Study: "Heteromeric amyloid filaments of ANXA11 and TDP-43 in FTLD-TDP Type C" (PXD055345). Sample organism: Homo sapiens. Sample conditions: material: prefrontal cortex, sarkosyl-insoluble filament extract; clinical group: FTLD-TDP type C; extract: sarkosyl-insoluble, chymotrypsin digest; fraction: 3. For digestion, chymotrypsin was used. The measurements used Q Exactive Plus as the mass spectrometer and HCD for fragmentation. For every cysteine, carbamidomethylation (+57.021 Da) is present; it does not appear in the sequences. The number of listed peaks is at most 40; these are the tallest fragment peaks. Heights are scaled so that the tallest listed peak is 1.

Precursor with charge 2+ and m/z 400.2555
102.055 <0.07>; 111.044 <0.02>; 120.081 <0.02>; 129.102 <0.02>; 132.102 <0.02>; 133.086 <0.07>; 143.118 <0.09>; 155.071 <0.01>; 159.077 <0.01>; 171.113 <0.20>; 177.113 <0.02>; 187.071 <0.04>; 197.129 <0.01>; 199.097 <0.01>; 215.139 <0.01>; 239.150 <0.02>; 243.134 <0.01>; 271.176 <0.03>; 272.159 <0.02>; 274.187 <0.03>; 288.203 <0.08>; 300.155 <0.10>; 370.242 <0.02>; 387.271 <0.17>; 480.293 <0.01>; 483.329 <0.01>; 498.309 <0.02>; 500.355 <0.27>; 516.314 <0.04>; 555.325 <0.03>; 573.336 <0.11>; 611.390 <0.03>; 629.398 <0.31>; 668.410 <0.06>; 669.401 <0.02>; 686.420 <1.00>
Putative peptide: LGELVRL (confident, 99%)
Mods: none | Chemical formula: C36H66N10O10 | Calculated monoisotopic mass: 798.4963 Da | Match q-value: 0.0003 | Order taken from the database: none
Fragment matches:
y6	686.420
y5	629.398
y4	500.355
b2	171.113
y3	387.271
b3	300.155
a2	143.118
y2	288.203
immonium E	102.055
b6	668.410
int. GE	187.071
y5-H2O	611.390
y2-NH3	271.176
a3	272.159
y3-NH3	370.242
y1	132.102
int. EL	243.134
int. GE-CO	159.077
int. EL-CO	215.139
y4-NH3	483.329